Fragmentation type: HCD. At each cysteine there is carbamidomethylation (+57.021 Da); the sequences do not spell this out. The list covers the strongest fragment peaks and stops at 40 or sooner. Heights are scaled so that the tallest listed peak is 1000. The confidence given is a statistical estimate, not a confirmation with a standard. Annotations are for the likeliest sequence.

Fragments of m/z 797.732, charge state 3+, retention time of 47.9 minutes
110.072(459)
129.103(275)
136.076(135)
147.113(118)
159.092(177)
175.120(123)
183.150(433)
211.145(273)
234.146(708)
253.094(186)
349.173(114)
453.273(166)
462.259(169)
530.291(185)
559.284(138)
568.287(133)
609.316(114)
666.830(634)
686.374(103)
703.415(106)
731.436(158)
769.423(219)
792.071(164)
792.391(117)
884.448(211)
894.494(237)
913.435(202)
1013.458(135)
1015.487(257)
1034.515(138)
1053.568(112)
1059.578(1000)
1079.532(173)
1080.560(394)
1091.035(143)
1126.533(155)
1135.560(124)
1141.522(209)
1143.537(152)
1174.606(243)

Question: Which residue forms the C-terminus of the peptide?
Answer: K, that is, lysine.

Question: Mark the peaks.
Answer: imm(H) at 110.072, y1-H2O at 129.103, y1 at 147.113, a2 at 183.150, b2 at 211.145, y2 at 234.146, y3 at 349.173, b4 at 453.273, y4 at 462.259, b10-H2O++ at 559.284, b10++ at 568.287, b6 at 703.415, y7 at 769.423, precursor-NH3+++ at 792.071, y8 at 884.448, y16++ at 913.435, y9 at 1015.487, b9 at 1034.515, b19++ at 1079.532, y19++ at 1091.035, y10-NH3 at 1126.533, b10 at 1135.560, y10 at 1143.537

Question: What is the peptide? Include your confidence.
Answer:
* PILELHSEDTLQMDGHILDSK 0.99